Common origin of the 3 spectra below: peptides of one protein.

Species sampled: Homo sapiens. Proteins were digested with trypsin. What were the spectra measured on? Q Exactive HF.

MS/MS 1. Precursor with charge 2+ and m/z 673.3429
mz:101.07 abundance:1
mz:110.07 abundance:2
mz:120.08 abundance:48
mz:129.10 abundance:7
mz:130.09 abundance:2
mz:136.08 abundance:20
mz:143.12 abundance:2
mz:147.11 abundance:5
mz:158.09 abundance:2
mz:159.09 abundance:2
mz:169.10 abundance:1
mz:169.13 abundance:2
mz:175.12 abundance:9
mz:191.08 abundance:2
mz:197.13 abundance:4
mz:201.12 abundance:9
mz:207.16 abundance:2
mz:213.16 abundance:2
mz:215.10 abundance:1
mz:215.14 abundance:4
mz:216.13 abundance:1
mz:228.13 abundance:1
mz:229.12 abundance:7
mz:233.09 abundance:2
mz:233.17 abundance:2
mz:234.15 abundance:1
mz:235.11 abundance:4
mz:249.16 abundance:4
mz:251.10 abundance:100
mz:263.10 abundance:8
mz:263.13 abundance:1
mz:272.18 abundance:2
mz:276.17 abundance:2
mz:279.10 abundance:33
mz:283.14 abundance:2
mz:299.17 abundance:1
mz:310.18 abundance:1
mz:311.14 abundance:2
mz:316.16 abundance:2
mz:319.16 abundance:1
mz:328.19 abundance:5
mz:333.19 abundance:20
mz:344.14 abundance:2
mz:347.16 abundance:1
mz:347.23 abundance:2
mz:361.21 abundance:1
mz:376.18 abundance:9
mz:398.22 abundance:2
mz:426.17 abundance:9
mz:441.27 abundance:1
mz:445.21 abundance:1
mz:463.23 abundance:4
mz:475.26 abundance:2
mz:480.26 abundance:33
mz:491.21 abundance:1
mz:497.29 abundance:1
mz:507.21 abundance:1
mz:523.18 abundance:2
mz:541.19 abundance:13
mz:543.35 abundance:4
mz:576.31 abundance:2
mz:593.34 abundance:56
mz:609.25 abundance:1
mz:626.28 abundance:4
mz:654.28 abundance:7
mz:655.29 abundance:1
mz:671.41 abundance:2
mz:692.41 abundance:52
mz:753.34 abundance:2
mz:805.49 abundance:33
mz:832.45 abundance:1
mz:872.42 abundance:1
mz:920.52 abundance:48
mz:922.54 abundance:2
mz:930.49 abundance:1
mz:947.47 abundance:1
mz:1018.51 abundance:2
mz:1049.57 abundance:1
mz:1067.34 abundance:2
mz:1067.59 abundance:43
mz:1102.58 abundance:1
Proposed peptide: DYFDLVLFGTR
How sure: near certain
Other candidates: none in contention
Fragment assignments:
175.12,y1
276.17,y2
333.19,y3
480.26,y4
593.34,y5
692.41,y6
805.49,y7
920.52,y8
1067.59,y9
279.10,b2
426.17,b3
541.19,b4
654.28,b5
753.34,b6
158.09,y1-NH3
316.16,y3-NH3
463.23,y4-NH3
576.31,y5-NH3
1049.57,y9-H2O
523.18,b4-H2O
251.10,a2
626.28,a5
201.12,internal DL-CO
213.16,internal LV
229.12,internal DL
235.11,internal FD-CO
263.10,internal FD
283.14,internal YF-CO
311.14,internal YF
328.19,internal DLV
376.18,internal FDL
441.27,internal DLVL
475.26,internal FDLV
120.08,imm. F
136.08,imm. Y

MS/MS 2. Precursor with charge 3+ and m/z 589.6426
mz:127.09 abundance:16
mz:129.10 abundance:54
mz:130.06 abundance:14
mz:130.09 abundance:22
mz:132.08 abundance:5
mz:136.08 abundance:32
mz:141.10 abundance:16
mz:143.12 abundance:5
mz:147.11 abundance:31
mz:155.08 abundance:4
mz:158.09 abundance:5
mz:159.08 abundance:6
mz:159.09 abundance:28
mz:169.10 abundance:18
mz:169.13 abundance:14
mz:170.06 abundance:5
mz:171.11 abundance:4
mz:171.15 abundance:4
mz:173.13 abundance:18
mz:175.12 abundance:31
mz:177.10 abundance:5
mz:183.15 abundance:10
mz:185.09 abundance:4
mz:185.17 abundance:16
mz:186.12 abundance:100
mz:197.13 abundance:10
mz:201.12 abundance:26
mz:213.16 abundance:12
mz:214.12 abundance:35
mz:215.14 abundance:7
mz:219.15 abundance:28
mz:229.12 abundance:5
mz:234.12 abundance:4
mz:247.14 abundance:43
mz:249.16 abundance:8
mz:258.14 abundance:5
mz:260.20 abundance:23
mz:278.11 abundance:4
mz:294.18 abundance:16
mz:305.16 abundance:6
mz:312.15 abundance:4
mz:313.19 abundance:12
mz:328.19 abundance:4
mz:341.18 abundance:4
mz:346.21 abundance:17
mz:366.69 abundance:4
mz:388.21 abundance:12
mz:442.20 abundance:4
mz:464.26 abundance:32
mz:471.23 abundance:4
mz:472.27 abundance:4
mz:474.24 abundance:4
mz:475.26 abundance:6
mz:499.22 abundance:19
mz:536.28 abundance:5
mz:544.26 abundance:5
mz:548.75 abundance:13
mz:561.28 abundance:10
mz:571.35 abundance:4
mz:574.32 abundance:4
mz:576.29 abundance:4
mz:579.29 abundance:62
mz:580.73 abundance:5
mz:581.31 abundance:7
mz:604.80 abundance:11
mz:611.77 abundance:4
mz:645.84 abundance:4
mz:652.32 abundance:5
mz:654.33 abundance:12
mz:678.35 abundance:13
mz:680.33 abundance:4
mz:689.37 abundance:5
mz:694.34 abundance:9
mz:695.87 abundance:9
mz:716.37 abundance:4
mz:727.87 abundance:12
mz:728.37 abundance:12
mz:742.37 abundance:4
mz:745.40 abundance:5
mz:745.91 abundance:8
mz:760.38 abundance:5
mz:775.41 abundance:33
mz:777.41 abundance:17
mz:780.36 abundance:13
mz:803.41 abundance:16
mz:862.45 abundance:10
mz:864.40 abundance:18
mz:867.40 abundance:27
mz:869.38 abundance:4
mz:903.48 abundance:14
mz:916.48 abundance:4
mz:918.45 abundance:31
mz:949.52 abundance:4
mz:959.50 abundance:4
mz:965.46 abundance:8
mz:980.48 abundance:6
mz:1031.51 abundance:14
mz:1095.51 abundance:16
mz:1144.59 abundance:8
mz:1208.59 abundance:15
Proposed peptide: NVVFVIDISGSM(+15.99)RGQ(+0.98)K
How sure: very likely
Other candidates: none in contention
Fragment assignments:
147.11,y1
780.36,y7
867.40,y8
980.48,y9
1095.51,y10
1208.59,y11
604.80,y11++
654.33,y12++
727.87,y13++
777.41,y14++
214.12,b2
313.19,b3
129.10,y1-H2O
130.09,y1-NH3
258.14,y2-H2O
716.37,y7-CH4SO
916.48,y9-CH4SO
1031.51,y10-CH4SO
695.87,y13-CH4SO++
745.40,y14-CH4SO++
186.12,a2
328.19,internal VID
346.21,internal VVF
475.26,internal FVID
728.37,y13++ 13C

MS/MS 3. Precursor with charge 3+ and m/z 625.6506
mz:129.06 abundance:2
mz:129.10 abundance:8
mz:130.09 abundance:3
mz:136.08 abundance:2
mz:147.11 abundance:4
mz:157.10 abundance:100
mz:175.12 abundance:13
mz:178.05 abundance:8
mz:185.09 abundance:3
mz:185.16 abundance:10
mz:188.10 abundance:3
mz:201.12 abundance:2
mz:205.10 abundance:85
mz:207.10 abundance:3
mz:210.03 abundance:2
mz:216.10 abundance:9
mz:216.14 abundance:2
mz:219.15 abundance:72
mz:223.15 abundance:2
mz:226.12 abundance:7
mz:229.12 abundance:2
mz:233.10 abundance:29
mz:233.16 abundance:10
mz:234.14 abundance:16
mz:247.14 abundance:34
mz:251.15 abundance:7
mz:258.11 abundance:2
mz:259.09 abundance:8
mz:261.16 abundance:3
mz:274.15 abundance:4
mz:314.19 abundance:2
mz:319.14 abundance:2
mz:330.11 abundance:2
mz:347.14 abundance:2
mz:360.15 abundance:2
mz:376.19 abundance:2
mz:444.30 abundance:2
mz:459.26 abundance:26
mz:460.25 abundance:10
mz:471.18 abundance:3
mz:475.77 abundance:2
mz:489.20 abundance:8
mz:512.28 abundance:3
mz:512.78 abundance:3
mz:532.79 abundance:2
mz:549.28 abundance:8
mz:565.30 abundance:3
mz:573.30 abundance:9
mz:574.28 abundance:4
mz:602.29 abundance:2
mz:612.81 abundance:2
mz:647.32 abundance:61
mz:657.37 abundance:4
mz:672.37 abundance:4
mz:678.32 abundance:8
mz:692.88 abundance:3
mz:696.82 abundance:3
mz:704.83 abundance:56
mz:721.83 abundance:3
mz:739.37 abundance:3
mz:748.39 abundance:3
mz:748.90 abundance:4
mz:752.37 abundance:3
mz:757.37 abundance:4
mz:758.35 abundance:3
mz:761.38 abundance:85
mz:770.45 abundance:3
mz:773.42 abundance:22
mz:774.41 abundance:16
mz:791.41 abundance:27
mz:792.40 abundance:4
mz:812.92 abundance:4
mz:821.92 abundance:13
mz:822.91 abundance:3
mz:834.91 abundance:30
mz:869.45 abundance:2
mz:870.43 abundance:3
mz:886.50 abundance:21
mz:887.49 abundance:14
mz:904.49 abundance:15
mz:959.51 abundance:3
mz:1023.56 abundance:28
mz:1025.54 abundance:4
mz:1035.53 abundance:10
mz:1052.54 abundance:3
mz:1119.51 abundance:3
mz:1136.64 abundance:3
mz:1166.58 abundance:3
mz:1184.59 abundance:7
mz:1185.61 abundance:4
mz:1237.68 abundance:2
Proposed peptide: TMEQ(+0.98)FTIHLTVNPQSK
How sure: very likely
Other candidates: none in contention
Fragment assignments:
147.11,y1
234.14,y2
459.26,y4
573.30,y5
672.37,y6
773.42,y7
886.50,y8
1023.56,y9
512.28,y9++
1136.64,y10
1237.68,y11
692.88,y12++
821.92,y14++
233.10,b2
602.29,b10++
757.37,b13++
129.10,y1-H2O
130.09,y1-NH3
216.14,y2-H2O
812.92,y14-H2O++
205.10,a2
512.78,y9++ 13C

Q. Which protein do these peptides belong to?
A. Inter-alpha-trypsin inhibitor heavy chain H1 (ITIH1, P19827).

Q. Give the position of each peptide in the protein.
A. TMEQFTIHLTVNPQSK (142-157), NVVFVIDISGSMRGQK (292-307), DYFDLVLFGTR (326-336).

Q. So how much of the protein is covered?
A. 43 of the 911 residues, or 5%.